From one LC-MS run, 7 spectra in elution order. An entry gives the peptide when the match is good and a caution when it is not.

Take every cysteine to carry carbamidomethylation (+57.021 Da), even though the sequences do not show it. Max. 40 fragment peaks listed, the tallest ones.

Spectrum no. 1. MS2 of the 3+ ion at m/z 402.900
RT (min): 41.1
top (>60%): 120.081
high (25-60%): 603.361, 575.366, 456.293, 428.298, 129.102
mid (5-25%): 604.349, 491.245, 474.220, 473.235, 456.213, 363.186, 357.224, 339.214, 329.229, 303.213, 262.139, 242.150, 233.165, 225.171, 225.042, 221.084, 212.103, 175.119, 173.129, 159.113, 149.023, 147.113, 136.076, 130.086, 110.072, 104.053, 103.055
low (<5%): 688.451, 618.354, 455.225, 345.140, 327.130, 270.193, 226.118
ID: RISVFIQTDK, 99%
Formula: C54H91N15O16; Bond coverage: 8 of 9; Measured neutral mass: 1205.678 Da
Ions assigned:
120.081 F immonium
129.102 y1-H2O
130.086 y1-NH3
147.113 y1
242.150 internal IQ
262.139 y2
270.193 b2
327.130 internal QTD-H2O
329.229 a3
339.214 b3-H2O
345.140 internal QTD
357.224 b3
363.186 y3
428.298 a4
456.293 b4
473.235 y4-H2O
474.220 y4-NH3
491.245 y4
575.366 a5
603.361 b5

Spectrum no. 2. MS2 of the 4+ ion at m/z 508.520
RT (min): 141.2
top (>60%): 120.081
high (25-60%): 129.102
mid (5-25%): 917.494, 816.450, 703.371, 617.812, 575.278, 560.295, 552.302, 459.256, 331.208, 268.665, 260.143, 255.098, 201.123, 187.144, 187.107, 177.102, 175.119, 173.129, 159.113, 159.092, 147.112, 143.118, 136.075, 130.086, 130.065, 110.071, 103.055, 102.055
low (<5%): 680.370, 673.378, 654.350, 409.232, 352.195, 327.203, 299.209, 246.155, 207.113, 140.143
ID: YKGIFN[Deamidated]GFSVTLKEDGVR, 90%
Formula: C93H143N23O28; Bond coverage: 8 of 17; Measured neutral mass: 2030.051 Da
Ions assigned:
102.055 E immonium
120.081 F immonium
136.075 Y immonium
159.113 internal SV-CO
173.129 internal VT-CO
175.119 y1
187.107 internal SV
201.123 internal VT
299.209 internal KGI
331.208 y3
352.195 y6^2
459.256 y8^2
552.302 y10^2
575.278 y5
654.350 y12^2
703.371 y6
816.450 y7
917.494 y8

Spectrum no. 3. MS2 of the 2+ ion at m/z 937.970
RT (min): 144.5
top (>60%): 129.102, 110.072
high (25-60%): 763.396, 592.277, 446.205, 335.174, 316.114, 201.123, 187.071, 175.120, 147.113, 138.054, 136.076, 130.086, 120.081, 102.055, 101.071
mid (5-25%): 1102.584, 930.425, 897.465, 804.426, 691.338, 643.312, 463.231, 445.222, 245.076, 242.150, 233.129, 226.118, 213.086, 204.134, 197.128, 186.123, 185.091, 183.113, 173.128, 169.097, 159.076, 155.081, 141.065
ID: ADELNQTGQILVEQMGK with an M+1 precursor, 90%
Formula: C78H132N22O29S; Bond coverage: 10 of 16; Measured neutral mass: 1873.925 Da (M+1 peak)
Ions assigned:
101.071 Q immonium
102.055 E immonium
129.102 y1-H2O
130.086 y1-NH3
147.113 y1
159.076 a2
186.123 y2-H2O
187.071 b2
204.134 y2
316.114 b3
335.174 y3
445.222 y4-H2O
446.205 y4-NH3
463.231 y4
592.277 y5
691.338 y6
804.426 y7
1102.584 y10

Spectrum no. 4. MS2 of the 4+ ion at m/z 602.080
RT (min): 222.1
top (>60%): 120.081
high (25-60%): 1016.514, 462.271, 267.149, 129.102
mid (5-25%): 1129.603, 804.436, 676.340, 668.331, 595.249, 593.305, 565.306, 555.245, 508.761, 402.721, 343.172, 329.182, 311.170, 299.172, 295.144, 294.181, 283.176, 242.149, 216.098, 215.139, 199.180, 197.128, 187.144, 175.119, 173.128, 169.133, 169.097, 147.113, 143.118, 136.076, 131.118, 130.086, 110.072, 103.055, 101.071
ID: FFLQGIQLNTILPDARDPAFK with an M+1 precursor, 60% or FFLQGIQLN[Deamidated]TILPDARDPAFK, 15% or FFLQGIQ[Deamidated]LNTILPDARDPAFK, 10%
Measured neutral mass: 2404.291 Da (M+1 peak)
Ions assigned for the first candidate:
101.071 Q immonium
120.081 F immonium
129.102 y1-H2O
130.086 y1-NH3
147.113 y1
169.097 internal PA
187.144 internal TI-CO
197.128 internal TI-H2O
215.139 internal TI
216.098 internal NT
242.149 internal LQ
267.149 a2
294.181 y2
295.144 b2
299.172 internal LQG
311.170 internal LNT-H2O
329.182 internal LNT
343.172 internal DAR
402.721 y7^2
462.271 y4
508.761 y9^2
565.306 y10^2
593.305 b5
804.436 y7
1016.514 y9
1129.603 y10

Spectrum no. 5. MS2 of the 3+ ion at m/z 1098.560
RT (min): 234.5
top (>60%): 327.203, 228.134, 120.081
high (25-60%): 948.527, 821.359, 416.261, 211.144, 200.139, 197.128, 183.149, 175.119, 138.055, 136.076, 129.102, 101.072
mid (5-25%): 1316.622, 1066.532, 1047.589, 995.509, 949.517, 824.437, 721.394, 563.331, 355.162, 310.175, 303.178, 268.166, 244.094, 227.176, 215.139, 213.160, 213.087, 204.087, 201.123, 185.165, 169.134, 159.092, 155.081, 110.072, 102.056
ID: NLVLPGIGSFTIIDGNQVSGEDAGNNFFLQR with an M+1 precursor, 85% or none of these, 15%
Formula: C146H226N40O47; Bond coverage: 9 of 30; Measured neutral mass: 3292.658 Da (M+1 peak)
Ions assigned:
101.072 Q immonium
102.056 E immonium
120.081 F immonium
155.081 internal PG
175.119 y1
183.149 internal LP-CO
185.165 internal LV-CO
197.128 internal TI-H2O
200.139 a2
211.144 internal LP
213.160 internal LV
215.139 internal TI
227.176 internal II
228.134 b2
244.094 internal DAG
268.166 internal LPG
303.178 y2
310.175 b3-NH3
327.203 b3
416.261 y3
563.331 y4
824.437 y6
995.509 y8
1066.532 y9

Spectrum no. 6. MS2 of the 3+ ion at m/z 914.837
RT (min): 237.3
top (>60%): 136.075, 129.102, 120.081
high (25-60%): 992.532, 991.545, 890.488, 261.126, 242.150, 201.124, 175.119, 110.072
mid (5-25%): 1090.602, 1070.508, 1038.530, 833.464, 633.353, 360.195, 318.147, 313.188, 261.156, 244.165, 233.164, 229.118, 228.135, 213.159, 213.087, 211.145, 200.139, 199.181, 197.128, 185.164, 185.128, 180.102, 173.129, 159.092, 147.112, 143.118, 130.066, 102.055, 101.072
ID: AWTKYQLFLAGLM[Oxidation]LVTGSINTLSAK, 90%
Formula: C127H204N30O35S; Bond coverage: 7 of 24; Measured neutral mass: 2741.489 Da
Ions assigned:
101.072 Q immonium
120.081 F immonium
129.102 y1-H2O
136.075 Y immonium
147.112 y1
159.092 W immonium
185.128 internal LA
185.164 internal LV-CO
200.139 y2-H2O
201.124 y2-NH3
213.159 internal LV
233.164 internal LF-CO
242.150 internal QL
261.126 internal LM[Oxidation]
261.156 internal LF
318.147 internal GLM[Oxidation]
360.195 internal M[Oxidation]LV
633.353 y6
833.464 y8
890.488 y9
991.545 y10
1038.530 b8
1090.602 y11

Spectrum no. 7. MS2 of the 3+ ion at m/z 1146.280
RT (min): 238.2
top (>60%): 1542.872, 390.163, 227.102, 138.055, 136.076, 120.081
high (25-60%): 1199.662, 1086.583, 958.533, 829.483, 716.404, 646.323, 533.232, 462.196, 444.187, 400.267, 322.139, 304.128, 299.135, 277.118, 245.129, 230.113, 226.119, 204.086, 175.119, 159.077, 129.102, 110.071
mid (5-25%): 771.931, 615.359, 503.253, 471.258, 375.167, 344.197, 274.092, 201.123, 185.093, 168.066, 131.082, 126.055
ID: SAASYALGSISVGNLPEYLPFVLQEITSQPKR with an M+1 precursor, 90%
Formula: C156H247N39O48; Bond coverage: 11 of 31; Measured neutral mass: 3435.818 Da (M+1 peak)
Ions assigned:
120.081 F immonium
131.082 a2
136.076 Y immonium
159.077 b2
175.119 y1
201.123 internal SI
226.119 internal QP
227.102 internal PE
230.113 b3
245.129 internal PF
299.135 b4-H2O
304.128 internal ASY-H2O
322.139 internal ASY
344.197 internal PFV
390.163 internal PEY
400.267 y3
462.196 b5-H2O
471.258 y8-NH3^2
503.253 internal LPEY
533.232 b6-H2O
615.359 y5
646.323 b7-H2O
716.404 y6
771.931 y13^2
829.483 y7
958.533 y8
1086.583 y9
1199.662 y10
1542.872 y13

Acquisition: Taxon: Homo sapiens. Recorded for this sample: material: primary fibroblasts; treatment: untreated control; extract: cytoplasmic fraction; method: LC-MS/MS data-dependent, Q Exactive, label-free. Digestion of the proteins employed trypsin. Peptides were fragmented with HCD.